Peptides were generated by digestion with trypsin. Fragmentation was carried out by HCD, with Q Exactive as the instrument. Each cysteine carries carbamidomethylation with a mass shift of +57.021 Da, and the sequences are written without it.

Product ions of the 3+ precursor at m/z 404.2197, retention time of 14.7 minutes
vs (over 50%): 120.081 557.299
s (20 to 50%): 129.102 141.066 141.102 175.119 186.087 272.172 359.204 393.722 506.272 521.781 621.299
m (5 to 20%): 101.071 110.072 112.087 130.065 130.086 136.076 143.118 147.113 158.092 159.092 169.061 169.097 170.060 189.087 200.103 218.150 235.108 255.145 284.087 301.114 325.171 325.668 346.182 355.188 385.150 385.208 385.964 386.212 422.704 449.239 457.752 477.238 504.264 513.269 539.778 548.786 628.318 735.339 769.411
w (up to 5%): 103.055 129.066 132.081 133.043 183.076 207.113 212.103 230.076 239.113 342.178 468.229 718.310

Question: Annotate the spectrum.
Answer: 101.071 Q immonium, 112.087 R-17 immonium, 120.081 F immonium, 141.102 a2, 158.092 y1-17, 169.097 b2, 175.119 y1, 200.103 int. AQ, 212.103 int. PN, 385.208 y6-17(2+), 386.212 y3, 393.722 y6(2+), 449.239 y7-17(2+), 457.752 y7(2+), 513.269 y8-17(2+), 521.781 y8(2+), 548.786 y9-17(2+), 557.299 y9(2+), 769.411 y6-17

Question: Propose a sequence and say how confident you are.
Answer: {"PAQQPFRPNR": "confident"}

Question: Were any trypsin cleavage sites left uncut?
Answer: Missed cleavages: none.

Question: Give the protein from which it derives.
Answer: Zona pellucida sperm-binding protein 3 (LOC100380781, A0A1S3KPB9), residues 31 to 40.

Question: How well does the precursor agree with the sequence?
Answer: The m/z should be 404.2195 in theory, so the error is +0.5 ppm.

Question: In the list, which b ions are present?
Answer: b2.